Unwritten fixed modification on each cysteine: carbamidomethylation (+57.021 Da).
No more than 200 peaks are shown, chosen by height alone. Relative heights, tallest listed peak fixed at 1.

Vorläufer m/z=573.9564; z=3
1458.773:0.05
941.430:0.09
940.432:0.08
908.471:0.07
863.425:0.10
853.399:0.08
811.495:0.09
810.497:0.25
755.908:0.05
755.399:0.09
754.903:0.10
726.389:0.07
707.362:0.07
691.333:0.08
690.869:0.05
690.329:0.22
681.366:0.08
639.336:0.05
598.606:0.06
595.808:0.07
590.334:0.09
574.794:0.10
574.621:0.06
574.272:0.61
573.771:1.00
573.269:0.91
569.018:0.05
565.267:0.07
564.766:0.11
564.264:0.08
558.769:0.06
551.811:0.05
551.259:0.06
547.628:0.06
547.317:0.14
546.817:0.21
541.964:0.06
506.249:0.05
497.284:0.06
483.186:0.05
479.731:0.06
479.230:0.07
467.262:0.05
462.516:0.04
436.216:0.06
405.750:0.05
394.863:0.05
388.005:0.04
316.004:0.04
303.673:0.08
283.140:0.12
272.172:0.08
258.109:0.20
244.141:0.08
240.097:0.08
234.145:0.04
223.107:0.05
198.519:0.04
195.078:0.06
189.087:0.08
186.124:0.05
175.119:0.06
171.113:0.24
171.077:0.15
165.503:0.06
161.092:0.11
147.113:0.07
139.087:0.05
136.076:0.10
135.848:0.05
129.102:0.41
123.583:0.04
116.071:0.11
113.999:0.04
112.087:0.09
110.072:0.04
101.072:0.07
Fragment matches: none
Shortlist: unassigned
Neutral mass: 1718.847 Da

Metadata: Sample: Homo sapiens. Urea lysis, reduction and alkylation, Lys-C/trypsin digestion, C18 desalting, TMT 6-plex labelling, IMAC phosphopeptide enrichment; nano-LC C18 90 min gradient, Q Exactive HF, top-10 data-dependent acquisition. Experimental condition: material: cultured cells (cell line). The spectra were recorded on Q Exactive HF.